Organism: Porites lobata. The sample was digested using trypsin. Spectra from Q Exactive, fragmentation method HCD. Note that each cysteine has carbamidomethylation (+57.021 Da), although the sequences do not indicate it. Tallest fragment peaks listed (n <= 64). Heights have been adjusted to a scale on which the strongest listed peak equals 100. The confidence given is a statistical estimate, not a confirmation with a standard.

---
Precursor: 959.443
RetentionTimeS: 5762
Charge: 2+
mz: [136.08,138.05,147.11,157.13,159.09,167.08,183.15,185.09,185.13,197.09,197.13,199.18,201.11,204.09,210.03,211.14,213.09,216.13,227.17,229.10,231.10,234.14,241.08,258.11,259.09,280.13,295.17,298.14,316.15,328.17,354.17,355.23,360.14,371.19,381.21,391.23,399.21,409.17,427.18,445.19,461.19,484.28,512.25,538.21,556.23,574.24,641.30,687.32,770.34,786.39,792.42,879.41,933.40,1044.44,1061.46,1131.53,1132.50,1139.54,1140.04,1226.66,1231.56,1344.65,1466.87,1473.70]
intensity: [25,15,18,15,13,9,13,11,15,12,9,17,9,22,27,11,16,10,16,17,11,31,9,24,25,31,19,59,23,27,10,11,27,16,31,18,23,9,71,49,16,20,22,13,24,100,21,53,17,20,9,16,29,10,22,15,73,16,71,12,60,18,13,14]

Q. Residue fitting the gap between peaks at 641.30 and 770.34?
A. Gap 129.04: glutamate (E), residue mass 129.04.

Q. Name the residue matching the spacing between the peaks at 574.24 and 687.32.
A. A gap of 113.08 fits leucine or isoleucine (L/I), residue mass 113.08.

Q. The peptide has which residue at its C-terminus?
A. Lysine (K).

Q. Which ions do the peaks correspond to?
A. 574.24 = b5 | 1132.50 = y9 | 427.18 = b4-H2O | 1231.56 = y10 | 298.14 = b3-H2O | 687.32 = b6 | 445.19 = b4 | 381.21 = y3 | 234.14 = y2 | 933.40 = y7 | 360.14 = internal-TEE | 136.08 = imm. Y | 259.09 = internal-EE | 556.23 = b5-H2O | 316.15 = b3 | 512.25 = y4 | 1061.46 = y8 | 641.30 = y5 | 786.39 = b7 | 1344.65 = y11 | 147.11 = y1 | 770.34 = y6 | 461.19 = internal-TTEE | 213.09 = internal-TE-H2O | 1131.53 = b10-NH3 | 1473.70 = y12 | 197.09 = b2-H2O | 231.10 = internal-TE | 216.13 = y2-H2O | 1044.44 = y8-NH3 | 241.08 = internal-EE-H2O

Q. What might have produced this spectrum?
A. (ac)-ATTEEIVAQYEEMFSK 0.99